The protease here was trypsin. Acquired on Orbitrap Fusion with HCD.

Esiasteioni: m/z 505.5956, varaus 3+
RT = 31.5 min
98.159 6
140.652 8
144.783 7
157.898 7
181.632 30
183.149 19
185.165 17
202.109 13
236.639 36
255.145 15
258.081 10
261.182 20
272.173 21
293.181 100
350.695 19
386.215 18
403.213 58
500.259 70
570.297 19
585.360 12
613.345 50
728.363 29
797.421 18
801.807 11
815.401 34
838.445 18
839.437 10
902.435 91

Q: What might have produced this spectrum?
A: VRM(ox)PISSDLNNPR
Est. probability: 99%

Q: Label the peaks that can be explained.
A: 202.109 b3++, 255.145 y2-NH3+, 272.173 y2+, 350.695 b6++, 386.215 y3+, 403.213 b3+, 500.259 b4+, 613.345 b5+, 728.363 y6+, 815.401 y7+, 838.445 b8-CH4SO+, 902.435 b8+